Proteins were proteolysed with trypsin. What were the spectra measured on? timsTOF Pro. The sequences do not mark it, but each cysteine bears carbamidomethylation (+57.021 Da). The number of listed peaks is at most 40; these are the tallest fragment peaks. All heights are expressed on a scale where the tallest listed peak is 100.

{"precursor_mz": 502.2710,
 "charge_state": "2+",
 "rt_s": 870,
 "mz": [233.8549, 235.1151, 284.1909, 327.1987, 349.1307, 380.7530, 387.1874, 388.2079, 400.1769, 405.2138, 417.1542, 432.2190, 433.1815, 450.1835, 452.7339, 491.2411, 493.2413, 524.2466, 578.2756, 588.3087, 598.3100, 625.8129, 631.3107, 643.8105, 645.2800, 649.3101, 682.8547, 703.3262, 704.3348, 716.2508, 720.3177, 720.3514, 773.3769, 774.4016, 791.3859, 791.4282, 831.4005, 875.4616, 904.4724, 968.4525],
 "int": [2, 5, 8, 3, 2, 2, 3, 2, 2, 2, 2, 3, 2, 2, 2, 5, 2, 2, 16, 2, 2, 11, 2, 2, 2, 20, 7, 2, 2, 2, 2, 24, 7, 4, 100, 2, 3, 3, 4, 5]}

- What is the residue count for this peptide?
  It has 10 residues.

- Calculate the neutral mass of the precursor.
  1002.527 Da, found by subtracting 1.00728 from the m/z and multiplying the difference by 2.

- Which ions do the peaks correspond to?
  491.2411 -> y4+, 578.2756 -> y5+, 649.3101 -> y6+, 720.3514 -> y7+, 791.3859 -> y8+, 904.4724 -> y9+, 452.7339 -> y9++, 387.1874 -> y3-NH3+, 631.3107 -> y6-H2O+, 703.3262 -> y7-NH3+, 773.3769 -> y8-H2O+, 327.1987 -> internal IAAA

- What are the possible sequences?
  VIAAASSQEK
How sure: confident